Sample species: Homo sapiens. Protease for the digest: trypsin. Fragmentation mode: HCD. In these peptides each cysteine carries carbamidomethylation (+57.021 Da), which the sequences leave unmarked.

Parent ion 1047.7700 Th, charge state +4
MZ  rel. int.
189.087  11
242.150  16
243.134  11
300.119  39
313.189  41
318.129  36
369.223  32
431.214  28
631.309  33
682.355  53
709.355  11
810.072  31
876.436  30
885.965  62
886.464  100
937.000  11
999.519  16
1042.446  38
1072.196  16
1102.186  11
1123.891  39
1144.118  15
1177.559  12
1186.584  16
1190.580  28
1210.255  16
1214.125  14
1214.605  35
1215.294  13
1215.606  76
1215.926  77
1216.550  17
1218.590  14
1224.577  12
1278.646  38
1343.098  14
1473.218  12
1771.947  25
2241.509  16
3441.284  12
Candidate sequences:
* TSELLSGMGVSALEKEEPDSENIPQELLSNLGHPESPPR via the M+1 peak (confidence 0.60)
Peak assignments: 369.223 -> y3, 682.355 -> y6, 876.436 -> y8, 1190.580 -> y11, 885.965 -> y16 2+, 999.519 -> y18 2+, 189.087 -> b2, 318.129 -> b3, 431.214 -> b4, 300.119 -> b3-H2O, 886.464 -> y16 2+ isotope